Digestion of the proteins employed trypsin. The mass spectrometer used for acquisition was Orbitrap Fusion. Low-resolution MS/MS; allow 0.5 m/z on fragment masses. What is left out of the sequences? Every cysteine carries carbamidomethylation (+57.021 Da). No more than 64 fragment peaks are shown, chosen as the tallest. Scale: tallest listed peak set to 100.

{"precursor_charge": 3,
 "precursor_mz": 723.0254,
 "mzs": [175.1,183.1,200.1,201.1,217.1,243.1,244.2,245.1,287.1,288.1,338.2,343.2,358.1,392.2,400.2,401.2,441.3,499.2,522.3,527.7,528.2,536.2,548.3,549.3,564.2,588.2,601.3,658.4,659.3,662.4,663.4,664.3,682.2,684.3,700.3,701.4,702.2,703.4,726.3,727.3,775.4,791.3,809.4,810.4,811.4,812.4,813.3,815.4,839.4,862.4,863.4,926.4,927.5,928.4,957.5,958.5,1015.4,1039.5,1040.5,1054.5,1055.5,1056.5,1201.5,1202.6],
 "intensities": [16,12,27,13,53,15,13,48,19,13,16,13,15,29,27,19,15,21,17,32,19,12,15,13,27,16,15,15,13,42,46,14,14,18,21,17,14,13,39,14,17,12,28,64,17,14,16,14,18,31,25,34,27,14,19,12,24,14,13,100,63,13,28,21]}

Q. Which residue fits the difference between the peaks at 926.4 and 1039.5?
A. A residue mass of 113.1, that of leucine or isoleucine (L/I), matches the observed gap of 113.1.

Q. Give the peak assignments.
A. y1 (175.1), b2 (243.1), y2 (338.2), b9-H2O^2+ (499.2), y4 (522.3), b6 (682.2), y6 (726.3), y6 isotope (727.3), y7 (839.4), y8 (926.4), b9 (1015.4), y9 (1039.5)

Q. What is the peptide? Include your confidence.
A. {"NQNPNNFDALLSLGM(ox)ALYR": "very high"}